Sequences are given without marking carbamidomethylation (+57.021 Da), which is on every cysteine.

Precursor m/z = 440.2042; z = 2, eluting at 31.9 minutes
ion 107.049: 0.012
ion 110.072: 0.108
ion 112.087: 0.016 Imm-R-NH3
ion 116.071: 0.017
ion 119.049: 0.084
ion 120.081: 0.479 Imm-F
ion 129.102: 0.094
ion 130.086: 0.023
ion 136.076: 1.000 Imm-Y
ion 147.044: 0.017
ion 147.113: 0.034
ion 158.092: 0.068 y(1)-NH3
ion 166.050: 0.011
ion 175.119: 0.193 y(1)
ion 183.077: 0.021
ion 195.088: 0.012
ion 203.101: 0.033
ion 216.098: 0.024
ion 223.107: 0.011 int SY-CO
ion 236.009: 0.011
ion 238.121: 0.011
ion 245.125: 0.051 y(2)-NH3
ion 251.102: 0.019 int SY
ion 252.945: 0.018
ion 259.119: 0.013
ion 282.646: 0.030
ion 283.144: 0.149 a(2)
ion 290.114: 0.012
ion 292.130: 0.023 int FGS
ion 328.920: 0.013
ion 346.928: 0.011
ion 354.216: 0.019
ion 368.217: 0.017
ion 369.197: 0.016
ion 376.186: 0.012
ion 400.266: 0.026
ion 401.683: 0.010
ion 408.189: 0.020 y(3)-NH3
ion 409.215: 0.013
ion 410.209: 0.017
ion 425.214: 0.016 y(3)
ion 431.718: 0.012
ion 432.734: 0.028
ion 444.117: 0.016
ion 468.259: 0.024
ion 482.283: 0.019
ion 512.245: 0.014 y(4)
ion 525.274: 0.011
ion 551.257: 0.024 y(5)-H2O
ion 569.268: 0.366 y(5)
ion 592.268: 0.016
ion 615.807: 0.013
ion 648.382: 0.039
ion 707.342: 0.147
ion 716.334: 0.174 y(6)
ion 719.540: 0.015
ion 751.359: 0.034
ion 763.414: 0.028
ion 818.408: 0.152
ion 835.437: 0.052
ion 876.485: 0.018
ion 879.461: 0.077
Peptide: YFGSYSR (confidence 0.99)
Mods: none
Chemical formula: C41H54N10O12
Bonds covered: 5 of 6
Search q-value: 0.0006
Precursor neutral mass: 878.394 Da

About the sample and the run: Cleaved with trypsin. Mass spectrometer used: Q Exactive.